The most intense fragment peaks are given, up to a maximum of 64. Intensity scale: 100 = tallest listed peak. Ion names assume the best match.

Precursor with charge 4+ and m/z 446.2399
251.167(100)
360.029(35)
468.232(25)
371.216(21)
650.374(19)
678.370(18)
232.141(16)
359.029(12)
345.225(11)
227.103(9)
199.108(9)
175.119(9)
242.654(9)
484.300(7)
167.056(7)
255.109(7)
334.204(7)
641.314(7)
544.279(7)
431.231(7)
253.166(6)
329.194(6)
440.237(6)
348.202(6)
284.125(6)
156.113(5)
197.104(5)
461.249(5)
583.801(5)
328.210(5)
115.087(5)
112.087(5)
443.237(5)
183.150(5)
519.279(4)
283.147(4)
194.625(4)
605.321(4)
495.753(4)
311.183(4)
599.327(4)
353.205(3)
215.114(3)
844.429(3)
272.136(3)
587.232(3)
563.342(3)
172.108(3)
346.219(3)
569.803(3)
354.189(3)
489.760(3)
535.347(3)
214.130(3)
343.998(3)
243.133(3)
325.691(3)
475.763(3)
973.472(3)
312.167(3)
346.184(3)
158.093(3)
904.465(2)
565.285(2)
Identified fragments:
* 112.087 = imm. R-NH3
* 158.093 = y1-NH3+
* 175.119 = y1+
* 194.625 = y3++
* 199.108 = internal PE-CO
* 214.130 = y2-H2O+
* 215.114 = y2-NH3+
* 227.103 = internal PE
* 232.141 = y2+
* 242.654 = y4-NH3++
* 243.133 = b4++
* 251.167 = y4++
* 255.109 = b2-NH3+
* 272.136 = b2+
* 283.147 = b5-NH3++
* 284.125 = internal PEG
* 311.183 = internal GRP
* 348.202 = b6++
* 371.216 = y3-NH3+
* 431.231 = y8++
* 461.249 = b8++
* 468.232 = b4-NH3+
* 484.300 = y4-NH3+
* 489.760 = b9++
* 495.753 = y9++
* 544.279 = y10++
* 565.285 = b5-NH3+
* 583.801 = b11++
* 587.232 = internal PEGSTD
* 599.327 = y5-NH3+
* 641.314 = b12++
* 678.370 = b6-NH3+
* 844.429 = y8-NH3+
* 904.465 = b8-NH3+
* 973.472 = y9-NH3+
Call: DRGRPLPEGSTDIRGR
Confidence in the match: very high
Modified residues: none; Elemental formula: C72H124N28O25; Theoretical neutral mass: 1780.9292 Da; Precursor mass error: +0.7 ppm; Intensity explained: 64%; Bond coverage: 11 of 15; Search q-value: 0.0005; Protein match: Basement membrane-specific heparan sulfate proteoglycan core protein-like (O3P69_003489, A0AAW0UHW4); Species: Scylla paramamosain; Precursor neutral mass: 1780.930 Da; Stretches of unproven order: D1-R2, G3-R4, P5-L6, S10-T11

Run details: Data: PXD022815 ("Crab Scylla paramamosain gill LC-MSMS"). Sample species: Scylla paramamosain. For digestion, trypsin was used. The fragmentation method was HCD, and the measurements were made on Orbitrap Fusion Lumos.